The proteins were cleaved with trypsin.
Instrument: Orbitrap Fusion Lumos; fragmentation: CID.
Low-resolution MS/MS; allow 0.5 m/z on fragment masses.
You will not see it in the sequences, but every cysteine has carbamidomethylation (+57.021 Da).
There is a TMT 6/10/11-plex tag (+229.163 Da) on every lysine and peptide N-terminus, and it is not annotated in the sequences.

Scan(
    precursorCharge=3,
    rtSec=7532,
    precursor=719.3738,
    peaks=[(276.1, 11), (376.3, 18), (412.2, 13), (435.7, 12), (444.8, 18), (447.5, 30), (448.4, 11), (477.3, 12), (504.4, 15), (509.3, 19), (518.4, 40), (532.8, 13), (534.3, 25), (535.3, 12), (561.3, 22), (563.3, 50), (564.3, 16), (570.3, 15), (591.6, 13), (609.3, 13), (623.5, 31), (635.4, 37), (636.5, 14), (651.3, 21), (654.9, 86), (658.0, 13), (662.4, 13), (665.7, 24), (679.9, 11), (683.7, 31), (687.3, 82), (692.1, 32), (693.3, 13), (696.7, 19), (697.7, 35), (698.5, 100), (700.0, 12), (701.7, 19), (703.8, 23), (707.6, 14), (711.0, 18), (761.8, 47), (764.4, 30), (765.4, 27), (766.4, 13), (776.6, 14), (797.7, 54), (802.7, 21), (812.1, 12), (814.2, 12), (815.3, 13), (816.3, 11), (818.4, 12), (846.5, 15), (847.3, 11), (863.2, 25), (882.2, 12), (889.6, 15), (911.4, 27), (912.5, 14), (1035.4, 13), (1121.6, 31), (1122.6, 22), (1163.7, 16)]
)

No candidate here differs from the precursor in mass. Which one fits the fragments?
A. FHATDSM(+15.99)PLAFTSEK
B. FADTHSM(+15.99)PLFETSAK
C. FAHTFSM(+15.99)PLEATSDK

Option B. Count the b and y ions that match: 9 for A, 17 for B and 5 for C.

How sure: confident, 99%
Assigned peaks: y12^2 at 797.7; b3 at 563.3; b11^2 at 761.8; b7^2 at 518.4; y4 at 635.4; y8 at 1121.6; b9^2 at 623.5; y2 at 447.5; y5 at 764.4; y6 at 911.4; y3 at 534.3; y8^2 at 561.3; y8 iso1 at 1122.6; b7-H2O^2 at 509.3; y1 at 376.3; b6^2 at 444.8; b3 iso1 at 564.3; y4 iso1 at 636.5; y6 iso1 at 912.5; b7 at 1035.4; b12^2 at 812.1